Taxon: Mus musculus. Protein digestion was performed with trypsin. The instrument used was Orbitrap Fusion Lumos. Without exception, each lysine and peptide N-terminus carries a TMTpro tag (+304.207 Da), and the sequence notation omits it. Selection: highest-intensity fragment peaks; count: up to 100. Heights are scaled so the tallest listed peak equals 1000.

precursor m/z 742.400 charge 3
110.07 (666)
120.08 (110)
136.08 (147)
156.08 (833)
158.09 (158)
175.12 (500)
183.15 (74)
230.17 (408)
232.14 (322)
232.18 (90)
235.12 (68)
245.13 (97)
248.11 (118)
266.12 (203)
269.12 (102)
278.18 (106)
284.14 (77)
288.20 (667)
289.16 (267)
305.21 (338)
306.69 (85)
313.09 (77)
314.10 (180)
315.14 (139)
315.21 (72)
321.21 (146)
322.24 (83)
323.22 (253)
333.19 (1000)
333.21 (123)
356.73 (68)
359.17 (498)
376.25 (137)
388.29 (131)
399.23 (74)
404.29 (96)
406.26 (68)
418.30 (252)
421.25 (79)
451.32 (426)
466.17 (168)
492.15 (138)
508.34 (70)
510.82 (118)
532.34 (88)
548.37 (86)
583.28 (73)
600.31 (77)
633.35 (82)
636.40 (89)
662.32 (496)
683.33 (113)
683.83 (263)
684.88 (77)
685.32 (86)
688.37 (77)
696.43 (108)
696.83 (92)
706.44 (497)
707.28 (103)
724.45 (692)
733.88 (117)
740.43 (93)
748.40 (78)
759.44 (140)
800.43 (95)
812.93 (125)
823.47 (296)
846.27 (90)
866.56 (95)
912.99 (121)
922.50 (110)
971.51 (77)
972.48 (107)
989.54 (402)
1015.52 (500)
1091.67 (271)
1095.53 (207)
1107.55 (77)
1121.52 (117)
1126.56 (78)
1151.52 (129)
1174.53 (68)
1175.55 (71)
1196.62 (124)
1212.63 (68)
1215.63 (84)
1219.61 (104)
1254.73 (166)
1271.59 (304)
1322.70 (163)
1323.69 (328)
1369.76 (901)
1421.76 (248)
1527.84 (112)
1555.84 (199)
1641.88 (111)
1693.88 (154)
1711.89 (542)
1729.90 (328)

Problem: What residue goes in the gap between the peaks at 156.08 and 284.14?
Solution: Gap of 128.06 observed, consistent with residue mass 128.06 for glutamine (Q).

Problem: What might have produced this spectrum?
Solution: KEPGAYDWSSIVQH
Assignment confidence: secure

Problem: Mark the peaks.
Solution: 1369.76 b7; 156.08 y1; 110.07 H immonium; 1711.89 b10-H2O; 305.21 cleaved tag; 1729.90 b10; 1091.67 b5; 266.12 y2-H2O; 1555.84 b8; 1254.73 b6; 136.08 Y immonium; 812.93 b9-H2O²⁺; 912.99 b11-H2O²⁺; 510.82 b4²⁺; 1527.84 a8; 866.56 b2; 284.14 y2